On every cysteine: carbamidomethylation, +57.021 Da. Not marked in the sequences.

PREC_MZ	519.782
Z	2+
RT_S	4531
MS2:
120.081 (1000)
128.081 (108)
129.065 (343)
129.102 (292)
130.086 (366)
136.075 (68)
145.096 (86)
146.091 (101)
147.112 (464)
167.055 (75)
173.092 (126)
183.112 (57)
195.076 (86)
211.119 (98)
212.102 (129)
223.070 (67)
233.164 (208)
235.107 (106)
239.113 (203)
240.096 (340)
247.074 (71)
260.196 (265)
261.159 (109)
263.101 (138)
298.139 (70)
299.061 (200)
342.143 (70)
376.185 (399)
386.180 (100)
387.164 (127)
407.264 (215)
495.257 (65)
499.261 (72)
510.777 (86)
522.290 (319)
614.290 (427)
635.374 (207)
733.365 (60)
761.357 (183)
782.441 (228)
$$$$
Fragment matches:
- 120.081: immonium F
- 129.102: y1-H2O
- 130.086: y1-NH3
- 147.112: y1
- 233.164: int FL-CO
- 235.107: int DF-CO
- 239.113: b2-H2O
- 240.096: b2-NH3
- 260.196: y2
- 261.159: int FL
- 263.101: int DF
- 376.185: int FLD
- 386.180: b3-H2O
- 387.164: b3-NH3
- 407.264: y3
- 499.261: b4-H2O
- 510.777: prec-H2O^2
- 522.290: y4
- 614.290: b5-H2O
- 635.374: y5
- 761.357: b6-H2O
- 782.441: y6
Match: QQFLDFLK [firm, 99%]
Monoisotopic mass: 1037.5546 Da
Intensity explained: 76%
Backbone bonds with an ion: 6 of 7
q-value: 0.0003
Organism: Mus musculus
Observed mass: 1037.549 Da
Order taken from the database: none

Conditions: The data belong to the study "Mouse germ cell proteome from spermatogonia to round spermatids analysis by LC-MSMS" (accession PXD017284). The material is from Mus musculus. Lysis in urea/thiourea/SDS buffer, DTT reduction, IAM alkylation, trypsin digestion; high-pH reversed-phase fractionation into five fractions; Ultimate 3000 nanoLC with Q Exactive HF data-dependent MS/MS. Recorded for this sample: material: male germ cells; fraction: fraction 4. Proteolysis was carried out with trypsin. The instrument was Q Exactive HF, and the fragmentation method was HCD.